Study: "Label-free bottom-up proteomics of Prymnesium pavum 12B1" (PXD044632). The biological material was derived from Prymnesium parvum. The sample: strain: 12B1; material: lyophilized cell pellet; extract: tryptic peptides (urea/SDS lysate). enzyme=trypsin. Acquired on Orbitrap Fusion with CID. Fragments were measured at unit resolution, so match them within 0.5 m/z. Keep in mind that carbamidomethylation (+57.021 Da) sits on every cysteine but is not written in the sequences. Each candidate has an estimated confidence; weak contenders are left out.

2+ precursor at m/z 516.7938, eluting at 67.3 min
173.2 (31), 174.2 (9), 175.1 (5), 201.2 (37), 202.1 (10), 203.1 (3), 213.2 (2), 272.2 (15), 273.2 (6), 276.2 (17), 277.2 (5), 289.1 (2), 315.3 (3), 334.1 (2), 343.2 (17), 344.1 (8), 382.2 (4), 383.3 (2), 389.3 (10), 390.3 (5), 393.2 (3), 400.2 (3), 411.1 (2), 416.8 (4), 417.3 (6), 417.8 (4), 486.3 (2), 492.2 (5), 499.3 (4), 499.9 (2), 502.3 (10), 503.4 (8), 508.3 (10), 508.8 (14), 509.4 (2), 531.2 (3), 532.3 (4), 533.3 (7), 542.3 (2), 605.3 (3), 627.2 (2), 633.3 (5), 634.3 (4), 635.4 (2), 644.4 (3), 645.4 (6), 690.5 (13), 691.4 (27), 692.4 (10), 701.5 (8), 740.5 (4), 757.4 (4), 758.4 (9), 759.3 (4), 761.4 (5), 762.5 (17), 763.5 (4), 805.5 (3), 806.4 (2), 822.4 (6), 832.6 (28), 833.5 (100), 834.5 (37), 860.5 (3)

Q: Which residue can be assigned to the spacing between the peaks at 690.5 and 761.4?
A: The residue matching the gap of 70.9 is alanine (A), residue mass 71.0.

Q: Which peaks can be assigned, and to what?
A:
ion	m/z
a2	173.2
y1	175.1
b2	201.2
b3	272.2
y2	276.2
a4	315.3
b4	343.2
b5-H2O	382.2
y3	389.3
b5	400.2
y8 2+	416.8
y4	502.3
prec-NH3 2+	508.8
b6	531.2
y5	633.3
b7	644.4
y6	690.5
b8	757.4
y7	761.4
y8	832.6

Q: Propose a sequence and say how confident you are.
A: TVAAGMLLTR
Assignment confidence: 0.99

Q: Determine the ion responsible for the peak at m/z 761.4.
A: m/z 761.4: y7, the last 7 residues (AGMLLTR), charge 1+.

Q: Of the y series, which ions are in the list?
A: y1, y2, y3, y4, y5, y6, y7 and y8.

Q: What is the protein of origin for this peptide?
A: Cytosol aminopeptidase domain-containing protein (AB1Y20_015781, A0AB34K1E9), residues 809 to 818.